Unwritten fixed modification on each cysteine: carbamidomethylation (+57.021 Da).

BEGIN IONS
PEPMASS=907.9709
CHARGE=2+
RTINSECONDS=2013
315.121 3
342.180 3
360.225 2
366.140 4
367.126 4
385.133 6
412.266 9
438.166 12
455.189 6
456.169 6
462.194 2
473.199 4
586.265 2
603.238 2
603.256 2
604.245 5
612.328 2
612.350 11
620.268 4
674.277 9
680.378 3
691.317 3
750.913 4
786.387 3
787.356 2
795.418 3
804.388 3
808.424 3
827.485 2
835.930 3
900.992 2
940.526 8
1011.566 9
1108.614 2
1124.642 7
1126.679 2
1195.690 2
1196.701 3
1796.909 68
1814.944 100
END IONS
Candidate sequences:
#1 QADSAFALANTIAEHKK (confident)
Elemental formula: C79H127N23O26; Calculated monoisotopic mass: 1813.9323 Da; Error: -2.8 ppm; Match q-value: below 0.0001; From protein: O-succinylhomoserine sulfhydrylase (metZ, A0A0H3C9I9); Protein positions: 267-283; Protein's organism: Caulobacter vibrioides; Precursor neutral mass: 1813.927 Da; Stretches of unproven order: Q1-A2, S4-A5, N10-I12, A13-E14, H15-K17
Marked peaks:
385.133  b4-NH3
412.266  y3
455.189  b5-H2O
456.169  b5-NH3
473.199  b5
603.238  b6-NH3
612.350  y5
620.268  b6
674.277  b7-NH3
691.317  b7
750.913  y14++
786.387  b8-H2O
787.356  b8-NH3
804.388  b8
808.424  y15++
940.526  y8
1011.566  y9
1124.642  y10
1195.690  y11
1196.701  y11 isotope
1814.944  parent

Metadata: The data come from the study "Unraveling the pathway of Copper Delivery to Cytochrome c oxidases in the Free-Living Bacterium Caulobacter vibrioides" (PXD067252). Taxonomy: Caulobacter vibrioides NA1000. Conditions of this sample: strain: NA1000; material: whole cells. Cleaved with trypsin. Spectrometer: timsTOF Pro.